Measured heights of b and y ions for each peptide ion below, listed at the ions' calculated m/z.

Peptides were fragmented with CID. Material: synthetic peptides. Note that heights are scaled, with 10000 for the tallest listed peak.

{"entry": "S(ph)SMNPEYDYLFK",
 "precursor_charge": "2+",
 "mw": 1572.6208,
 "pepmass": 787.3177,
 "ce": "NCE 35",
 "mz": [255.0377, 294.1812, 386.0782, 407.2653, 424.7131, 489.2344, 500.1211, 537.7607, 570.3286, 594.7822, 597.1738, 660.3025, 685.3555, 703.8185, 726.2164, 848.4189, 889.2798, 977.4615, 1004.3067, 1074.5143, 1167.3700, 1188.5571, 1280.4541, 1319.5977, 1427.5225],
 "h": [100, 500, 100, 400, 300, 100, 1000, 1100, 1000, 700, 400, 300, 2000, 200, 900, 1100, 500, 500, 200, 10000, 100, 1300, 100, 200, 400],
 "assignment": ["b2", "y2", "b3", "y3", "y6(2+)", "y7(2+)", "b4", "y8(2+)", "y4", "y9(2+)", "b5", "y10(2+)", "y5", "y11(2+)", "b6", "y6", "b7", "y7", "b8", "y8", "b9", "y9", "b10", "y10", "b11"]}

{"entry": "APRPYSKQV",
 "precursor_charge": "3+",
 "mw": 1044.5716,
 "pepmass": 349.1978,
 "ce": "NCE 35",
 "mz": [169.0972, 293.1608, 325.1983, 336.6768, 361.1976, 374.2398, 400.7243, 439.2481, 461.2718, 464.7536, 487.7745],
 "h": [100, 200, 5698, 200, 200, 100, 100, 1400, 600, 400, 10000],
 "assignment": ["b2", "b5(2+)", "b3", "b6(2+)", "y6(2+)", "y3", "b7(2+)", "y7(2+)", "y4", "b8(2+)", "y8(2+)"]}

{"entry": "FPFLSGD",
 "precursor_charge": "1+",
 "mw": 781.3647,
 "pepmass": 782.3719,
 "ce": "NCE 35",
 "mz": [245.1284, 278.0983, 391.1823, 392.1969, 505.2809, 538.2507, 592.3130, 635.3035, 649.3344],
 "h": [3201, 900, 1200, 7100, 10000, 2000, 6699, 6299, 4600],
 "assignment": ["b2", "y3", "y4", "b3", "b4", "y5", "b5", "y6", "b6"]}

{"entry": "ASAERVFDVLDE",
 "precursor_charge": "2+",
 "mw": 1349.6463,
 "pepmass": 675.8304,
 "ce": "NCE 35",
 "mz": [263.0874, 376.1714, 438.7141, 475.2399, 488.2484, 515.2573, 544.7904, 590.2668, 596.7958, 602.3038, 614.3256, 640.3119, 737.3352, 761.3940, 836.4036, 876.4210, 975.4894, 992.5048, 1088.5735, 1121.5474, 1203.6005],
 "h": [3201, 3101, 300, 1200, 2500, 700, 1400, 2100, 400, 9102, 1801, 200, 1100, 4600, 400, 2900, 10000, 200, 7900, 100, 900],
 "assignment": ["y2", "y3", "b8(2+)", "y4", "b9(2+)", "b5", "b10(2+)", "y5", "y10(2+)", "b11(2+)", "b6", "y11(2+)", "y6", "b7", "y7", "b8", "b9", "y8", "b10", "y9", "b11"]}

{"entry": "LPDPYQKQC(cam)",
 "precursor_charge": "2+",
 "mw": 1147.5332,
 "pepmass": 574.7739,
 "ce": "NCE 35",
 "mz": [179.0485, 211.1441, 307.1071, 326.1711, 363.6656, 412.1920, 421.7240, 423.2238, 435.2020, 469.7055, 485.7533, 518.2318, 563.2606, 586.2871, 714.3457, 726.3239, 823.3767, 842.4407, 938.4036, 970.4993, 1035.4564],
 "h": [597, 448, 448, 2686, 298, 1642, 298, 298, 1343, 1791, 895, 10000, 4031, 448, 1045, 1194, 7910, 1791, 2090, 1194, 298],
 "assignment": ["y1", "b2", "y2", "b3", "y5(2+)", "y6(2+)", "b7(2+)", "b4", "y3", "y7(2+)", "b8(2+)", "y8(2+)", "y4", "b5", "b6", "y5", "y6", "b7", "y7", "b8", "y8"]}

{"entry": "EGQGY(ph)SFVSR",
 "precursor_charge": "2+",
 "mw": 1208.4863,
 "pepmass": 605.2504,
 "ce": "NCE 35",
 "mz": [175.1190, 262.1510, 298.1635, 315.1299, 361.2194, 372.1514, 448.1891, 508.2878, 512.2184, 540.7291, 595.3198, 615.1810, 702.2131, 838.3495, 849.2815, 895.3710, 948.3499, 1035.3820],
 "h": [400, 8999, 300, 500, 4099, 100, 800, 2900, 3601, 500, 10000, 100, 200, 3000, 300, 9800, 800, 100],
 "assignment": ["y1", "y2", "y5(2+)", "b3", "y3", "b4", "y7(2+)", "y4", "y8(2+)", "y9(2+)", "y5", "b5", "b6", "y6", "b7", "y7", "b8", "b9"]}